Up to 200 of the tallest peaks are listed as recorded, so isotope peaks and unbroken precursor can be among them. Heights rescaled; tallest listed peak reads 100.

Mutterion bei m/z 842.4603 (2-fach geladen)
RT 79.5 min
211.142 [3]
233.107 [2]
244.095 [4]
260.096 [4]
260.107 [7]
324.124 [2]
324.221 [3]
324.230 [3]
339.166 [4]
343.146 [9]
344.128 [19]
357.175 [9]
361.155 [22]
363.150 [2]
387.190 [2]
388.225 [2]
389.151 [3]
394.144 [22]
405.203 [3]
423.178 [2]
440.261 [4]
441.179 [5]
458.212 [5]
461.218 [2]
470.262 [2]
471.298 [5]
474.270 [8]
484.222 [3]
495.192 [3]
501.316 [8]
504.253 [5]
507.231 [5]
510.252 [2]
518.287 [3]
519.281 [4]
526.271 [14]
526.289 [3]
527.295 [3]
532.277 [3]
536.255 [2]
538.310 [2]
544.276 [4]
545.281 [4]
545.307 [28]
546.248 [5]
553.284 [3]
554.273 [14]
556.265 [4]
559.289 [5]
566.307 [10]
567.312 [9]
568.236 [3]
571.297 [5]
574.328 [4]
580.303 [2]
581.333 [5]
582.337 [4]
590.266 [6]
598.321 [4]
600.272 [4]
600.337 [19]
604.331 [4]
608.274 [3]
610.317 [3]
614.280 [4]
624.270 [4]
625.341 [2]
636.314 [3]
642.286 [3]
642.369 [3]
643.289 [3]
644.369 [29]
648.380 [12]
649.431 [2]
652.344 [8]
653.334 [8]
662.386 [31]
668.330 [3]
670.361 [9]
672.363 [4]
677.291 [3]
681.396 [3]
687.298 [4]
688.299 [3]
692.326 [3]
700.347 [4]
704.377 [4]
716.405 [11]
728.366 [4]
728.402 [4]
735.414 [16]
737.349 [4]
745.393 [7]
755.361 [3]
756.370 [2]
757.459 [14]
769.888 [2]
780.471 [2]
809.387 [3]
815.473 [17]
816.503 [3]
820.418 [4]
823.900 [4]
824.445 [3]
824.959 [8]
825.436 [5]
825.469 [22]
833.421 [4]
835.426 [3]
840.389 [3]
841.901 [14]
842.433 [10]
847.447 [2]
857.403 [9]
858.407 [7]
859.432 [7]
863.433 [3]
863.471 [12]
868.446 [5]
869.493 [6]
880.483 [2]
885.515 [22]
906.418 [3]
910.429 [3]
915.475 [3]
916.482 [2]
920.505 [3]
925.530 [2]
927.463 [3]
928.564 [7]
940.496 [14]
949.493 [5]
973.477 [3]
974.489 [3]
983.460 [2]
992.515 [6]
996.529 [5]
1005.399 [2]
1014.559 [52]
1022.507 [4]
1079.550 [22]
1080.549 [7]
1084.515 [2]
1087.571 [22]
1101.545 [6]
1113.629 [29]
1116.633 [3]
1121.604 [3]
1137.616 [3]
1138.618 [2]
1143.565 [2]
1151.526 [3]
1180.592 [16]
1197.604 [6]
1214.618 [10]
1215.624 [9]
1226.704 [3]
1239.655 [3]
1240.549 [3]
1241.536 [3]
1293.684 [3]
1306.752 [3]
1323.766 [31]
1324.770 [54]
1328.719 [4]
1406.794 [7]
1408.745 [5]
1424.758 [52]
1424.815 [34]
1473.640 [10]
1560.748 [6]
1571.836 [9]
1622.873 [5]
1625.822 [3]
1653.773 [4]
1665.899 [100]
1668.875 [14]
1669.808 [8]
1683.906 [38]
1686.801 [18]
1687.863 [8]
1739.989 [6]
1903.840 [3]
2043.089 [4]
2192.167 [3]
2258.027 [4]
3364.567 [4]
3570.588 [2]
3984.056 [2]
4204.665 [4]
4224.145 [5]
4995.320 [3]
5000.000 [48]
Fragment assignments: 260.107 (b2); 339.166 (internal VEQ-H2O); 343.146 (b3-H2O); 344.128 (b3-NH3); 357.175 (internal VEQ); 361.155 (b3); 441.179 (b4-NH3); 458.212 (b4); 470.262 (internal IVEQ); 474.270 (y4); 527.295 (y5-H2O); 545.307 (y5); 553.284 (b5-H2O); 567.312 (internal PIVEQ); 571.297 (b5); 642.369 (a6); 644.369 (y6); 652.344 (b6-H2O); 653.334 (b6-NH3); 662.386 (y12²⁺); 670.361 (b6); 757.459 (y7); 885.515 (y8); 910.429 (b8-NH3); 927.463 (b8); 1014.559 (y9); 1113.629 (y10); 1121.604 (b10-H2O); 1226.704 (y11); 1306.752 (y12-NH3); 1323.766 (y12); 1406.794 (y13-H2O); 1424.815 (y13); 1683.906 (prec)
Best hit: QMTPIVEQLVAAEVR
P(correct): 0.99
Runners-up: none in contention
Modified residues: none; Elemental formula: C73H126N20O23S; Error: +2.1 ppm; Bond coverage: 10 of 14; Measured neutral mass: 1682.906 Da; Order not shown by the fragments: Q1-M2, A12-R15

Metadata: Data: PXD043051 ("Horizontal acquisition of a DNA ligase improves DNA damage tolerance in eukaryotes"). Sampled organism(s): Adineta vaga. Recorded for this sample: material: whole animal soluble protein extract. Proteolysis was carried out with trypsin. Run on timsTOF Pro.